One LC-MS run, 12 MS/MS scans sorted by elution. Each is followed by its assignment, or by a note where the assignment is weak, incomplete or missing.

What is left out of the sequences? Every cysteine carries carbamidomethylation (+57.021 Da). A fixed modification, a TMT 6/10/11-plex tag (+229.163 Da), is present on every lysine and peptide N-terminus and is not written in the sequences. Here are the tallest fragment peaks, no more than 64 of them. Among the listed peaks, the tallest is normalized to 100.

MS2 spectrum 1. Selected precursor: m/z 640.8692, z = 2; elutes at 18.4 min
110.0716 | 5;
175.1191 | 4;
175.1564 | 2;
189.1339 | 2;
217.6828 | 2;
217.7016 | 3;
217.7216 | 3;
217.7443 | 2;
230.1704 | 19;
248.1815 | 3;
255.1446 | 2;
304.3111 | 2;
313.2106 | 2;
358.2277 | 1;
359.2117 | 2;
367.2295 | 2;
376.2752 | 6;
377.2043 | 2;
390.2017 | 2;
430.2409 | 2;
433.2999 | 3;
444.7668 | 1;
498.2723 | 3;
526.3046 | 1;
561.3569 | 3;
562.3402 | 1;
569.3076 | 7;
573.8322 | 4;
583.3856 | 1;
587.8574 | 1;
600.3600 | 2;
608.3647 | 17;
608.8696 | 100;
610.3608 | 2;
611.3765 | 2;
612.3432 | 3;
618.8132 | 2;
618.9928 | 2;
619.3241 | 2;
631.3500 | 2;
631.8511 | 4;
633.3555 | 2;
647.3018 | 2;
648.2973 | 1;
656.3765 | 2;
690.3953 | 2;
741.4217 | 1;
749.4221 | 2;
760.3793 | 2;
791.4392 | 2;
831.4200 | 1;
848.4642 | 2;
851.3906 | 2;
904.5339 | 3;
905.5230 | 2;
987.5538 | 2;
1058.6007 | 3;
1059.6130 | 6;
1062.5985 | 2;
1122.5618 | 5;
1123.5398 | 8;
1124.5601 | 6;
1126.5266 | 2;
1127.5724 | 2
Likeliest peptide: M[+15.9949]LTEQGK (0.90)
Error: +2.1 ppm | Measured neutral mass: 1279.724 Da | Order not fixed by the main ion series: none
Matched peaks:
mz,ion
230.1704,cleaved tag
376.2752,y1+
377.2043,b1+
433.2999,y2+
561.3569,y3+
608.8696,p-CH4SO++
631.8511,p-H2O++
656.3765,b4-CH4SO+
690.3953,y4+
791.4392,y5+
831.4200,b5-NH3+
904.5339,y6+

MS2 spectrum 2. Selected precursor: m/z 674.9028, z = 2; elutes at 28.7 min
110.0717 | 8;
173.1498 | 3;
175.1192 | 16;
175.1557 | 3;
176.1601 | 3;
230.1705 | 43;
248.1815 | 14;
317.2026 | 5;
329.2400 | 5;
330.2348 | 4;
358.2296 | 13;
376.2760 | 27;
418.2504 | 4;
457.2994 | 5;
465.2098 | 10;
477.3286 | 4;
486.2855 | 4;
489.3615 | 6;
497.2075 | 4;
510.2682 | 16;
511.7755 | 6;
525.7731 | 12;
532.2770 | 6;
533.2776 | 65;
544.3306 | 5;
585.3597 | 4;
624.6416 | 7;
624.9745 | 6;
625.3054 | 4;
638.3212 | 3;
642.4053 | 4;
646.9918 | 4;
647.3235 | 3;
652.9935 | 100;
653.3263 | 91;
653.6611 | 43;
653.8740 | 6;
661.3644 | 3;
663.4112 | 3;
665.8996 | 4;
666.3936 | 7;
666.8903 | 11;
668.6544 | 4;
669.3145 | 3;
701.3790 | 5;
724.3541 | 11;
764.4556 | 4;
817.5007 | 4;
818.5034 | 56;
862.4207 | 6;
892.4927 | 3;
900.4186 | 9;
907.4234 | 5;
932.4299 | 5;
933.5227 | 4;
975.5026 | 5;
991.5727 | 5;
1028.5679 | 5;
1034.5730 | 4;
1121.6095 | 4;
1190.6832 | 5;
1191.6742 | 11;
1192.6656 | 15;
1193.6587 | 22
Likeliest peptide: QVQTWTK (0.90)
Error: -0.4 ppm | Measured neutral mass: 1347.791 Da | Order not fixed by the main ion series: none
Matched peaks:
mz,ion
230.1705,cleaved tag
330.2348,a1+
358.2296,b1+
376.2760,y1+
457.2994,b2+
477.3286,y2+
585.3597,b3+
663.4112,y3+
665.8996,p-H2O++
666.3936,p-NH3++
764.4556,y4+
892.4927,y5+
991.5727,y6+
Probably mixed in: STDPTMIK, charge 2, m/z 675.89; its peaks: b2+ 418.2504, y2+ 489.3615, b3+ 533.2776, y5+ 818.5034, b6+ 862.4207, b7+ 975.5026

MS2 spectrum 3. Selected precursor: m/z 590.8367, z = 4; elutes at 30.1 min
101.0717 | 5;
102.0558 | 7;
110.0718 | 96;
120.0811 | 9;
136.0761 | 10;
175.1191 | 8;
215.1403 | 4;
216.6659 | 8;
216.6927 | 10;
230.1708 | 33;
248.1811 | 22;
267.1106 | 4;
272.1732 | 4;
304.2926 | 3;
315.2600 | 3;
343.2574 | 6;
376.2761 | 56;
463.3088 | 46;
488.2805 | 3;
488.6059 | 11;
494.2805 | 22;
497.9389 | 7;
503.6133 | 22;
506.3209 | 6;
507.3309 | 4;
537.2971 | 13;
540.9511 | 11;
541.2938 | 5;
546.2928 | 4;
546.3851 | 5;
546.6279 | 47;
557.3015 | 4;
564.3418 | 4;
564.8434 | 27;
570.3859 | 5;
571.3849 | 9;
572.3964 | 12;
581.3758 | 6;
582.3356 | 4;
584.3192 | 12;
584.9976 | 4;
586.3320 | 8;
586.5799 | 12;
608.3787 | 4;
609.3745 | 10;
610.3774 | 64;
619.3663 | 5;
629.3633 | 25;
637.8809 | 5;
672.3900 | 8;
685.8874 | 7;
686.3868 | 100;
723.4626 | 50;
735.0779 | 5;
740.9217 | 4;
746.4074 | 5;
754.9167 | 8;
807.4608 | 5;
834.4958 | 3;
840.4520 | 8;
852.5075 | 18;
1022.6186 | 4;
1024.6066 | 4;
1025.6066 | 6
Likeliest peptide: KQQGLDENHELFSK (0.99)
Error: +3.1 ppm | Measured neutral mass: 2359.318 Da | Order not fixed by the main ion series: K1-L5
Matched peaks:
mz,ion
101.0717,immonium Q
102.0558,immonium E
110.0718,immonium H
120.0811,immonium F
230.1708,cleaved tag
267.1106,internal-HE
376.2761,y1+
463.3088,y2+
503.6133,b9+++
507.3309,b5++
546.6279,b10+++
564.8434,b6++
584.3192,b11+++
586.3320,p-H2O++++
586.5799,p-NH3++++
610.3774,y3+
629.3633,b7++
686.3868,b8++
723.4626,y4+
746.4074,b9-NH3++
754.9167,b9++
834.4958,y5-H2O+
852.5075,y5+

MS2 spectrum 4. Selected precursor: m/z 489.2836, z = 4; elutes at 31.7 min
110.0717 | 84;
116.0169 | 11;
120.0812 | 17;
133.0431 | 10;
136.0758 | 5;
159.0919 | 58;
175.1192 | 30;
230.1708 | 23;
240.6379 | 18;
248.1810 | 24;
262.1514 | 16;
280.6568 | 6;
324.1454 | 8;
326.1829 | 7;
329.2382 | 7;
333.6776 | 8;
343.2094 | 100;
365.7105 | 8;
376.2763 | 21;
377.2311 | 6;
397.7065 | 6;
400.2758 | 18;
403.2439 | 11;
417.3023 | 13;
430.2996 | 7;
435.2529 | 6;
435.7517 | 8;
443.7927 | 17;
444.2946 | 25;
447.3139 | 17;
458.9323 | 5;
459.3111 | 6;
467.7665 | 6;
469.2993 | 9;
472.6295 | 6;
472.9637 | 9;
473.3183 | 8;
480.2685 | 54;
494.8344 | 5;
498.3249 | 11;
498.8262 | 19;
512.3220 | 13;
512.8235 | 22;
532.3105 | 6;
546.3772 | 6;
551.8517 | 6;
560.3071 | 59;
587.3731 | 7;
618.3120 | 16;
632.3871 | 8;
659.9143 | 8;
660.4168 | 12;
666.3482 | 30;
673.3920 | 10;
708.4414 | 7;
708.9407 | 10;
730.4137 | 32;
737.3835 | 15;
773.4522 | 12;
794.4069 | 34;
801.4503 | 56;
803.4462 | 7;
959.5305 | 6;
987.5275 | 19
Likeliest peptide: ICDFSNASKPK (0.90)
Error: +4.6 ppm | Measured neutral mass: 1953.105 Da | Order not fixed by the main ion series: I1-D3, F4-S5, S8-P10
Matched peaks:
mz,ion
120.0812,immonium F
133.0431,immonium C(cam)
230.1708,cleaved tag
376.2763,y1+
459.3111,y4++
494.8344,y5++
551.8517,y6++
618.3120,b3+
Probably mixed in: VACIGAWHPAR, charge 3, m/z 489.60; its peaks: y1+ 175.1192, y3+ 343.2094, b2+ 400.2758, y4+ 480.2685, b3+ 560.3071, y5+ 666.3482, b4+ 673.3920, b5+ 730.4137, y6+ 737.3835, y7+ 794.4069, b6+ 801.4503, b7+ 987.5275

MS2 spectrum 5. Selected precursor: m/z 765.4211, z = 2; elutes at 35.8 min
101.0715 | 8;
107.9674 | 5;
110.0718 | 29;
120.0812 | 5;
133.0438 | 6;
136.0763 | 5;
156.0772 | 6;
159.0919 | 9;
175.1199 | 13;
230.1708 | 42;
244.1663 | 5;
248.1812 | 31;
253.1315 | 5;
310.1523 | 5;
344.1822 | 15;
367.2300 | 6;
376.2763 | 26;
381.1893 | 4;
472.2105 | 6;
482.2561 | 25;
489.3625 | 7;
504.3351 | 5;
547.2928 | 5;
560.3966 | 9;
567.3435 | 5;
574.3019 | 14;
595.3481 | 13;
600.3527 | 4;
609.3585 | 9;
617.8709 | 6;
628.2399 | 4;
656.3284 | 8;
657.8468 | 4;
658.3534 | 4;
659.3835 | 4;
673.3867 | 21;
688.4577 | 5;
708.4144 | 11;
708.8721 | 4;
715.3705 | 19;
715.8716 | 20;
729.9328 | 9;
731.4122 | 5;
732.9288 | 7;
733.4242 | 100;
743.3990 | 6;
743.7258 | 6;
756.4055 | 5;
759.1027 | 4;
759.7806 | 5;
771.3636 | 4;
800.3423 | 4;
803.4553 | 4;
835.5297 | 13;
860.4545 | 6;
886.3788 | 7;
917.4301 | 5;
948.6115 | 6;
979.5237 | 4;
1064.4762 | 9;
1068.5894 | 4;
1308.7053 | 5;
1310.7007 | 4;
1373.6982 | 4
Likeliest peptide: STEALEFM[+15.9949]K (0.90)
Error: +4.2 ppm | Measured neutral mass: 1528.828 Da | Order not fixed by the main ion series: S1-E3, A4-L5, F7-M8
Matched peaks:
mz,ion
120.0812,immonium F
230.1708,cleaved tag
376.2763,y1+
547.2928,b3+
731.4122,b5+
756.4055,p-H2O++
860.4545,b6+
Probably mixed in: KAYATSHQIFQAIK, charge 3, m/z 765.13; its peaks: y2+ 489.3625, y3+ 560.3966, y4+ 688.4577, y5+ 835.5297, y6+ 948.6115

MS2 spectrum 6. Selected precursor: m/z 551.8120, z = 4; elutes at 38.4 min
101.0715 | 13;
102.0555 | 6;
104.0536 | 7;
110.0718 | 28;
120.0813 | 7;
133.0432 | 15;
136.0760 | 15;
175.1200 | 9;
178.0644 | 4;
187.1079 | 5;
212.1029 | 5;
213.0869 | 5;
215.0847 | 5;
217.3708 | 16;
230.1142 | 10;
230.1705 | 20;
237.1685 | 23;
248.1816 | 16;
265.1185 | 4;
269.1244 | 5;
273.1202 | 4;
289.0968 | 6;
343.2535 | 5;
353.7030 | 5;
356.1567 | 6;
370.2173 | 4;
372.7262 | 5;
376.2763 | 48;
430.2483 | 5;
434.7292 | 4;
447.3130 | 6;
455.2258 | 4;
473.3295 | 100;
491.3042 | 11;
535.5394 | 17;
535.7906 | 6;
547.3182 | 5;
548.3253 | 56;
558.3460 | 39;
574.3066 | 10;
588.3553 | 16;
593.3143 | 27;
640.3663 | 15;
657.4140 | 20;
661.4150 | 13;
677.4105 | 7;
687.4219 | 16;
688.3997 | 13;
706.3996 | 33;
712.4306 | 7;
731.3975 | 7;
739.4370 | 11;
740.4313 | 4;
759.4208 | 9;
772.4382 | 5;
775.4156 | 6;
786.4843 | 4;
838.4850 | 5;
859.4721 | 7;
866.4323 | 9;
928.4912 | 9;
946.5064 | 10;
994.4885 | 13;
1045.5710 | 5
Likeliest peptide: LSQVSDSVSGQTVVDPK (0.99)
Error: +4.0 ppm | Measured neutral mass: 2203.219 Da | Order not fixed by the main ion series: S2-Q3, S5-D6, S9-T12
Matched peaks:
mz,ion
101.0715,immonium Q
230.1705,cleaved tag
237.1685,y2++
273.1202,internal-SGQ
343.2535,b1+
376.2763,y1+
473.3295,y2+
558.3460,b3+
588.3553,y3+
657.4140,b4+
687.4219,y4+
786.4843,y5+
859.4721,b6+
928.4912,b7-H2O+
946.5064,b7+
1045.5710,b8+

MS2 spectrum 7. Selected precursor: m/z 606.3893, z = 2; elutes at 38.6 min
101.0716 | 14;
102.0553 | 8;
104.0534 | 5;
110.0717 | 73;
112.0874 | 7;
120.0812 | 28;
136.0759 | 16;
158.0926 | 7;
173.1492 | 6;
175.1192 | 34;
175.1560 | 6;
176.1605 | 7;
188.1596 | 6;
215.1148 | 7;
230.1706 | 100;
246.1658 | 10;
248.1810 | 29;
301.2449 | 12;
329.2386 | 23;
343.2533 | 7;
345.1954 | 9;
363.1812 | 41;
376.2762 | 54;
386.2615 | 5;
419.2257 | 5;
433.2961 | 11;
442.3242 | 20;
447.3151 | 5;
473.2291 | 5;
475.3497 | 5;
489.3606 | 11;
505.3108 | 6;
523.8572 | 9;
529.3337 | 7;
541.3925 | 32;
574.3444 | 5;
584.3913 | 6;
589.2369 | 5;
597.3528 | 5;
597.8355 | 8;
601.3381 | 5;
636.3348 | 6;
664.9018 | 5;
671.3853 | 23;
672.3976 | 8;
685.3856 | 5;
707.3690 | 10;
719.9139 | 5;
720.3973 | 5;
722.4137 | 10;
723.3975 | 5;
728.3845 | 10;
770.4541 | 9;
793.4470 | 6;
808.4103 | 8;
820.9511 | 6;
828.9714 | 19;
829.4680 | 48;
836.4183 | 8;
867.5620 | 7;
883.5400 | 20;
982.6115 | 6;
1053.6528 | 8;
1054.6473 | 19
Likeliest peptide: VLVPTQIGR (0.99)
Error: +3.3 ppm | Measured neutral mass: 1210.764 Da | Order not fixed by the main ion series: P4-G8
Matched peaks:
mz,ion
101.0716,immonium Q
112.0874,immonium R-NH3
158.0926,y1-NH3+
175.1192,y1+
215.1148,y2-NH3+
230.1706,cleaved tag
301.2449,a1+
329.2386,b1+
442.3242,b2+
541.3925,b3+
671.3853,y6+
770.4541,y7+
883.5400,y8+

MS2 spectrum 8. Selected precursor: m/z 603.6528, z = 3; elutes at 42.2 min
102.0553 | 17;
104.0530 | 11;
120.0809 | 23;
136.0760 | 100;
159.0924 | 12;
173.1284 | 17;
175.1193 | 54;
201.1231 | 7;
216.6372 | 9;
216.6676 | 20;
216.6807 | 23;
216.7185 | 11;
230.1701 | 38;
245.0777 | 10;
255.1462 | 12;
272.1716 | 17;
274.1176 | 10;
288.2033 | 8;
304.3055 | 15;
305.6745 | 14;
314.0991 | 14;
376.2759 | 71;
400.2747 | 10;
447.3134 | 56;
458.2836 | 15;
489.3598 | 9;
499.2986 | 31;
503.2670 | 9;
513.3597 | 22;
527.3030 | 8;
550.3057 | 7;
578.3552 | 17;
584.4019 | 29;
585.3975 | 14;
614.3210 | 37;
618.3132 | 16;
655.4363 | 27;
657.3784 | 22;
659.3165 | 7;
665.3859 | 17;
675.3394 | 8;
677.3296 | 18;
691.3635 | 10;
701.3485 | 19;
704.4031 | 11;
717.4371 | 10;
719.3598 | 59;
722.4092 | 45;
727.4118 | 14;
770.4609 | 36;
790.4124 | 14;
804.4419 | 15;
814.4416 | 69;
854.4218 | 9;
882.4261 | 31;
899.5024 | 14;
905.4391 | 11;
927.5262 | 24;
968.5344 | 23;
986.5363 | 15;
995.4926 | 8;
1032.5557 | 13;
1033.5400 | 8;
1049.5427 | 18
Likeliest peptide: VECTYISIDQVPR (0.99)
Error: +1.4 ppm | Measured neutral mass: 1807.937 Da | Order not fixed by the main ion series: V1-E2, Q10-V11
Matched peaks:
mz,ion
102.0553,immonium E
136.0760,immonium Y
175.1193,y1+
230.1701,cleaved tag
255.1462,y2-NH3+
272.1716,y2+
458.2836,b2+
499.2986,y4+
614.3210,y5+
618.3132,b3+
691.3635,a4+
701.3485,b4-H2O+
719.3598,b4+
727.4118,y6+
814.4416,y7+
882.4261,b5+
927.5262,y8+
Probably mixed in: GILAADESVGSMAK, charge 3, m/z 603.01; its peaks: y1+ 376.2759, b2+ 400.2747, y2+ 447.3134, b3+ 513.3597, y3+ 578.3552, b5+ 655.4363, y4+ 665.3859, y5+ 722.4092, b6+ 770.4609, b7+ 899.5024, b8+ 986.5363

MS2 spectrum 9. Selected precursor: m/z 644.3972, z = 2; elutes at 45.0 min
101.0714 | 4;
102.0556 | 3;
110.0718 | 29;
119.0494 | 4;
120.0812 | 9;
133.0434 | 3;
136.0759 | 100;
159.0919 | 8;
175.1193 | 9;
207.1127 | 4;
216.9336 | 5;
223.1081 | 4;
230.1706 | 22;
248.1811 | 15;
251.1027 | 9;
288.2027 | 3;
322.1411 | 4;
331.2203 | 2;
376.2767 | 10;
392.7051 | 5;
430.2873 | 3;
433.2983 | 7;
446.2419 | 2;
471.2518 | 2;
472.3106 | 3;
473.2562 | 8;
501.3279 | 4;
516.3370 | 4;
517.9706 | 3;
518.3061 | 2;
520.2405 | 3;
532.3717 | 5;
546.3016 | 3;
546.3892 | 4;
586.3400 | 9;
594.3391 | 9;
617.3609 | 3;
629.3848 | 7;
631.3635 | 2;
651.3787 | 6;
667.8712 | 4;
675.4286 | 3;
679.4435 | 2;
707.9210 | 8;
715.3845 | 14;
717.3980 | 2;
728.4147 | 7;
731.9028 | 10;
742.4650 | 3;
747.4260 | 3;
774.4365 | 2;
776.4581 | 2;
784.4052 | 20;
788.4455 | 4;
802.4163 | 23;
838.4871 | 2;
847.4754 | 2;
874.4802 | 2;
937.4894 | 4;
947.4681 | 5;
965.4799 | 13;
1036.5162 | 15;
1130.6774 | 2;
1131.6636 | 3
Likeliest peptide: TDAVTVLLAR (0.65); else GSSRRGLGLR (0.05)
Measured neutral mass: 1286.780 Da
Matched peaks (first sequence):
mz,ion
175.1193,y1+
230.1706,cleaved tag
331.2203,b1+
446.2419,b2+
717.3980,b5+

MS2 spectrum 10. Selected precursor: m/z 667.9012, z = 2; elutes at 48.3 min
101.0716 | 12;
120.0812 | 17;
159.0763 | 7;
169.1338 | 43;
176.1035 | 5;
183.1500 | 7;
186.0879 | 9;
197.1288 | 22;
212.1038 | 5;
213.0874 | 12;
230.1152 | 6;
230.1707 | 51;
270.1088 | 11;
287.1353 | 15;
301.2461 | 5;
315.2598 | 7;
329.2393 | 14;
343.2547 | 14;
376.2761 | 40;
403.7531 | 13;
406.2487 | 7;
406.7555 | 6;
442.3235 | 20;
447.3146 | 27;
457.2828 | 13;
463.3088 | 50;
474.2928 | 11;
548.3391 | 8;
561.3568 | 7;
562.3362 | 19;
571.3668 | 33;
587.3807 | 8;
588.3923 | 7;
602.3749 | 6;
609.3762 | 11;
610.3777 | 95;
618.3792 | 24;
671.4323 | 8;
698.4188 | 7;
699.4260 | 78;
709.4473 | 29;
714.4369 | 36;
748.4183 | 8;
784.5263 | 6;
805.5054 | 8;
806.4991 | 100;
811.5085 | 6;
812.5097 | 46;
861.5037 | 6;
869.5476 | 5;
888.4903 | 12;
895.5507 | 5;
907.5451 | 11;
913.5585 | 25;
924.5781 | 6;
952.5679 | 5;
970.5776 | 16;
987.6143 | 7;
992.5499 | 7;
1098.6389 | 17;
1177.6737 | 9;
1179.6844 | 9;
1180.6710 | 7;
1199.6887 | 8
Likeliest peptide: LMLWDAK (0.90)
Error: +3.3 ppm | Measured neutral mass: 1333.788 Da | Order not fixed by the main ion series: none
Matched peaks:
mz,ion
230.1707,cleaved tag
315.2598,a1+
343.2547,b1+
376.2761,y1+
447.3146,y2+
474.2928,b2+
562.3362,y3+
587.3807,b3+
748.4183,y4+
861.5037,y5+
888.4903,b5+
992.5499,y6+

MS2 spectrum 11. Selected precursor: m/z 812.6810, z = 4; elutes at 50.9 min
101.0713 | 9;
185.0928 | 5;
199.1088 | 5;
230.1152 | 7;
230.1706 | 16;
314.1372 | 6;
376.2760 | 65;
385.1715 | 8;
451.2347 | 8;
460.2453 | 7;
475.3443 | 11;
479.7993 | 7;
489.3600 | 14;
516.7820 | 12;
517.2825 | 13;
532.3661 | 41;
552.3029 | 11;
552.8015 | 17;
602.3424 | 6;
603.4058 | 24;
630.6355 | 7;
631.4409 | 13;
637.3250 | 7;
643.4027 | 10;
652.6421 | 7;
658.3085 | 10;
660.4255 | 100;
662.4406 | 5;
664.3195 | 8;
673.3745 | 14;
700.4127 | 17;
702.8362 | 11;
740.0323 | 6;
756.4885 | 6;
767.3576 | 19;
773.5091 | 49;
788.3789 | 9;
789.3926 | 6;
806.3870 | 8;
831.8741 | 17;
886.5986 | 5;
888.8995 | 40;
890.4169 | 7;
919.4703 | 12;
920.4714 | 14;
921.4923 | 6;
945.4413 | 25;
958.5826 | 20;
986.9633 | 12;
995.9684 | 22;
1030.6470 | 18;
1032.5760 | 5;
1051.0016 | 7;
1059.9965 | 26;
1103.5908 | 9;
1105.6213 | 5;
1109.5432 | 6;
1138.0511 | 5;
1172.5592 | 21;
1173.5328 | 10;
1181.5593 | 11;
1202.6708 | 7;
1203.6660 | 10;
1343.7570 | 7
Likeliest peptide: ITNDAREDEMEENLTQVGSILGNLK (0.99)
Error: +4.3 ppm | Measured neutral mass: 3246.695 Da | Order not fixed by the main ion series: I1-D4, A5-M10
Matched peaks:
mz,ion
101.0713,immonium Q
230.1152,internal-TQ
230.1706,cleaved tag
376.2760,y1+
489.3600,y2+
603.4058,y3+
643.4027,y4-NH3+
660.4255,y4+
673.3745,b4+
702.8362,b10++
756.4885,y5-NH3+
767.3576,b11++
773.5091,y5+
831.8741,b12++
886.5986,y6+
888.8995,b13++
945.4413,b14++
986.9633,b15-H2O++
995.9684,b15++
1030.6470,y8+
1051.0016,b16-H2O++
1059.9965,b16++
1138.0511,b18++
1172.5592,b19-H2O++
1181.5593,b19++
Probably mixed in: GDGPYSLIAVINSAQDAPSEAPTEVGVK, charge 4, m/z 811.69; its peaks: y2+ 475.3443, y3+ 532.3661, b6+ 806.3870, b7+ 919.4703, y7+ 958.5826, b9+ 1103.5908, b10+ 1202.6708

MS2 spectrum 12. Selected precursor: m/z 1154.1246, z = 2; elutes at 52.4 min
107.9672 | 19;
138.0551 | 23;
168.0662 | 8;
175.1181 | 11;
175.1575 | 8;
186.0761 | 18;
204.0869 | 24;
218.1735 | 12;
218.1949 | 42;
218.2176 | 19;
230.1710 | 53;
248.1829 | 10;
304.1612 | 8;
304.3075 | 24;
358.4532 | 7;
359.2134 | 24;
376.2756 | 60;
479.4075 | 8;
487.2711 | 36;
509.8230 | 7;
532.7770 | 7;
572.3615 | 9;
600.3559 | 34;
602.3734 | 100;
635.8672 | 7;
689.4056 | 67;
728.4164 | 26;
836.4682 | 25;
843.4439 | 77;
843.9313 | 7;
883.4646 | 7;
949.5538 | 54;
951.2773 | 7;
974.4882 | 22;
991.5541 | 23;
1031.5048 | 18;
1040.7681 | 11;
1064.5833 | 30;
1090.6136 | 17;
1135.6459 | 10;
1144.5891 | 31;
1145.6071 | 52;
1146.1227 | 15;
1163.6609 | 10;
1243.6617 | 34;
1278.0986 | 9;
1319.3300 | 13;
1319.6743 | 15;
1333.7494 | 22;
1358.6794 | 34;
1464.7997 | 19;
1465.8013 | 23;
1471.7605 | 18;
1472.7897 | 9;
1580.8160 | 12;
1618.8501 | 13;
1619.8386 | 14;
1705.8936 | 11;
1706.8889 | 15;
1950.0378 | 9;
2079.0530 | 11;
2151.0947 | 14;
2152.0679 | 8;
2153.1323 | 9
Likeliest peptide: EQLQDMGLVDLFSPEK (0.99)
Error: +4.9 ppm | Measured neutral mass: 2306.235 Da | Order not fixed by the main ion series: P14-E15
Matched peaks:
mz,ion
230.1710,cleaved tag
359.2134,b1+
376.2756,y1+
487.2711,b2+
572.3615,a3+
600.3559,b3+
602.3734,y3+
689.4056,y4+
728.4164,b4+
836.4682,y5+
843.4439,b5+
949.5538,y6+
974.4882,b6+
1031.5048,b7+
1064.5833,y7+
1144.5891,b8+
1145.6071,p-NH3++
1163.6609,y8+
1243.6617,b9+
1333.7494,y10+
1358.6794,b10+
1464.7997,y11+
1465.8013,y11+ M+1
1471.7605,b11+
1618.8501,b12+
1705.8936,b13+
1706.8889,b13+ M+1

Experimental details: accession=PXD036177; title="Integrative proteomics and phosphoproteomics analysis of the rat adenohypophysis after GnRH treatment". Derived from Rattus norvegicus. Sample conditions: material: adenohypophysis; multiplexed conditions: negative control and GnRH (gonadorelin) treated. Proteins were subjected to digestion with trypsin. Instrument: Q Exactive HF; fragmentation: HCD.